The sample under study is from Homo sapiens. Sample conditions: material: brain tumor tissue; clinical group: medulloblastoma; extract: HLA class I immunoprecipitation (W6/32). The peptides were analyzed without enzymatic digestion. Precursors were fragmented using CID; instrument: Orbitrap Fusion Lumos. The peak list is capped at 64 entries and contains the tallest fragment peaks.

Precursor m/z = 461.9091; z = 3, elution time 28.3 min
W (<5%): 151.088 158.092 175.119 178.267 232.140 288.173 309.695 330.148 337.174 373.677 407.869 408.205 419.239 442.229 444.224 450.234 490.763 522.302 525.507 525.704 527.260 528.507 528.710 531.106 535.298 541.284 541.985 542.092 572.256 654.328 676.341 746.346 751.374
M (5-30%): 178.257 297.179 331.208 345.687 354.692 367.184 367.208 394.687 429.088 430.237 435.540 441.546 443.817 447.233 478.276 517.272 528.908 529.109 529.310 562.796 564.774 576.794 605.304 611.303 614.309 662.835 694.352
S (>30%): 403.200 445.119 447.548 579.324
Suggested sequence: RVYRDDTFVGR - 0.99
Intensity explained: 42%
Cleavages seen: 10 of 10
Neutral mass: 1382.705 Da
Residues whose order the peaks leave open: none
Ion assignments: y(1)+ +R 175.119, y(2)+ +G 232.140, y(3)+ +V 331.208, y(4)+ +F 478.276, y(5)+ +T 579.324, y(6)+ +D 694.352, y(9)++ +YRD 564.774, y(10)++ +V 614.309, b(3)+ +RVY 419.239, b(4)++ +R 288.173, b(5)++ +D 345.687, b(6)++ +D 403.200, b(8)++ +TF 527.260, b(9)++ +V 576.794, b(10)++ +G 605.304, y(1)-NH3+ 158.092, y(6)-H2O+ 676.341, b(5)-NH3++ 337.174, b(6)-NH3++ 394.687